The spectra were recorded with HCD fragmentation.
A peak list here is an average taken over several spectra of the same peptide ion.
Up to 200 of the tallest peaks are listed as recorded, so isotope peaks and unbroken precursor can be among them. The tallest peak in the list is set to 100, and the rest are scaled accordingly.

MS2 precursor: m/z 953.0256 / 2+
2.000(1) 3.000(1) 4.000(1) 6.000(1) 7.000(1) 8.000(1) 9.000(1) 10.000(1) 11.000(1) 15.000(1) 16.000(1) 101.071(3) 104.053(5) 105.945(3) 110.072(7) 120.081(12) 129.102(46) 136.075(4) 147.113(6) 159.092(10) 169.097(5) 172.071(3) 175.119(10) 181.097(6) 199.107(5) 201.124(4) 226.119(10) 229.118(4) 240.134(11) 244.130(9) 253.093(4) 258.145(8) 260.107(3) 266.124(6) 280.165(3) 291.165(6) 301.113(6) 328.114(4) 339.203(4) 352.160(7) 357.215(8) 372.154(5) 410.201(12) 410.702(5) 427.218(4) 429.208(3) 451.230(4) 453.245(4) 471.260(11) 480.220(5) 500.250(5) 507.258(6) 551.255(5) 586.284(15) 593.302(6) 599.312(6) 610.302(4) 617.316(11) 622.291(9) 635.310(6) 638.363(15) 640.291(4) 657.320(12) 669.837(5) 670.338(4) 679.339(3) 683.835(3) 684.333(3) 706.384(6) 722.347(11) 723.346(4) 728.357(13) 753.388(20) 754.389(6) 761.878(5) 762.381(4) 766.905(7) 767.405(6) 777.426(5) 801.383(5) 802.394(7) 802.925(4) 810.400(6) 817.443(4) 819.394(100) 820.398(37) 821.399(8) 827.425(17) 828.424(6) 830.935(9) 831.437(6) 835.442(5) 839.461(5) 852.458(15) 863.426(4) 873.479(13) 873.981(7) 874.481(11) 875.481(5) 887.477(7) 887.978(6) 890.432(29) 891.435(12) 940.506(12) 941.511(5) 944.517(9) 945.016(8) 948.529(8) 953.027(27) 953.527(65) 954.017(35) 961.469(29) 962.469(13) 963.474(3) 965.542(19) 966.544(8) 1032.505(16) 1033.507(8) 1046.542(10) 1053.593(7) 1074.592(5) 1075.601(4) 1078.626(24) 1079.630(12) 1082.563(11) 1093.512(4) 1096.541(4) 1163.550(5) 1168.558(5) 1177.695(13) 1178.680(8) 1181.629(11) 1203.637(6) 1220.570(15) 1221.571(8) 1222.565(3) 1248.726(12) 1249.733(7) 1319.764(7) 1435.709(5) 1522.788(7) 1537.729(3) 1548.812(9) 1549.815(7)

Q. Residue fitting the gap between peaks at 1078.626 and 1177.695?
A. They sit 99.069 apart, and that matches valine (V) (residue mass 99.068).

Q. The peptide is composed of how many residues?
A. A total of 18 residues.

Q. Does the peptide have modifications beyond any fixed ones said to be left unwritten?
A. No modification to report.

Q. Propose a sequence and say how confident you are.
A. LDKNDAAVLLVDHQAGLL
Match confidence: 0.99

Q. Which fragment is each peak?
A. 101.071 [Q immonium], 110.072 [H immonium], 201.124 [a2], 229.118 [b2], 301.113 [internal NDA], 339.203 [b3-18], 352.160 [internal VDH], 357.215 [b3], 372.154 [internal NDAA], 429.208 [internal KNDA], 453.245 [b4-18], 471.260 [b4], 480.220 [internal VDHQ], 586.284 [b5], 638.363 [y6], 640.291 [b6-17], 657.320 [b6], 728.357 [b7], 753.388 [y7], 754.389 [y7 isotope], 766.905 [b14(2+)], 767.405 [b14(2+) isotope], 810.400 [b8-17], 827.425 [b8], 828.424 [b8 isotope], 830.935 [b16(2+)], 831.437 [b16(2+) isotope], 852.458 [y8], 887.477 [b17(2+)], 887.978 [b17(2+) isotope], 940.506 [b9], 941.511 [b9 isotope], 944.517 [prec-17(2+)], 945.016 [prec-17(2+) isotope], 953.027 [prec(2+)], 965.542 [y9], 966.544 [y9 isotope], 1053.593 [b10], 1078.626 [y10], 1079.630 [y10 isotope], 1177.695 [y11], 1178.680 [y11 isotope], 1248.726 [y12], 1249.733 [y12 isotope], 1319.764 [y13]

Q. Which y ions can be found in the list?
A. y6, y7, y8, y9, y10, y11, y12 and y13.